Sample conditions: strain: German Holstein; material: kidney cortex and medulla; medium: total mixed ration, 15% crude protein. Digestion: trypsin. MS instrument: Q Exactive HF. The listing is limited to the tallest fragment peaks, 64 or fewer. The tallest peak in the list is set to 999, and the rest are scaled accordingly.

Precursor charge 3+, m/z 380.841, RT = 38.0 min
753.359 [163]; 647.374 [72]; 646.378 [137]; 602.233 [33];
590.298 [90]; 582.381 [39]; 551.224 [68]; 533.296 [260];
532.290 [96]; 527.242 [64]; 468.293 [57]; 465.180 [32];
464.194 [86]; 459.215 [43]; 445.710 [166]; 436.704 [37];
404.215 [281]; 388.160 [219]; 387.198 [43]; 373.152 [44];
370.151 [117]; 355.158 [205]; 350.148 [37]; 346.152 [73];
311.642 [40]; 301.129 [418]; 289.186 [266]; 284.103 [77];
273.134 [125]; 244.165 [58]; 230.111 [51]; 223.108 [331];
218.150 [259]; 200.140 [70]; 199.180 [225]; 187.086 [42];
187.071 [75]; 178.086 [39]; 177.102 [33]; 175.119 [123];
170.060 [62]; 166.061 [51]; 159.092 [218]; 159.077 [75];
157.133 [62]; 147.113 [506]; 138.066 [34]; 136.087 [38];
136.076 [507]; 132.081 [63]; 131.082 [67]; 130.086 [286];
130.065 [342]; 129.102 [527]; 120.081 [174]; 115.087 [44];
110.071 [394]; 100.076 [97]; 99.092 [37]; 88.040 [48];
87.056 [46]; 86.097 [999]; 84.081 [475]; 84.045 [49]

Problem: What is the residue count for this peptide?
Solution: 9 residues.

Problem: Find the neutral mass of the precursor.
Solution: It is 1139.501 Da, since (m/z − 1.00728) × 3 gives that value.

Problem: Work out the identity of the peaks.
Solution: y(1)+ 147.113, y(2)+ 218.150, y(3)+ 289.186, y(4)+ 404.215, y(5)+ 590.298, y(6)+ 753.359, y(7)++ 445.710, y(8)++ 527.242, b(3)+ 388.160, b(4)+ 551.224, y(1)-H2O+ 129.102, y(1)-NH3+ 130.086, y(2)-H2O+ 200.140, y(7)-H2O++ 436.704, b(3)-H2O+ 370.151, a(2)+ 223.108, internal DA-CO 159.077, internal DA 187.071, internal YH-CO 273.134, internal YH 301.129, internal YW 350.148, internal WDA 373.152, internal YHY 464.194, internal YWD 465.180, internal HYWD 602.233, Imm-K-NH3 84.081, Imm-D 88.040, Imm-H 110.071, Imm-Y 136.076, Imm-W 159.092

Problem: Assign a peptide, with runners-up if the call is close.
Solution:
* SYHYWDAAK (confidence 99%)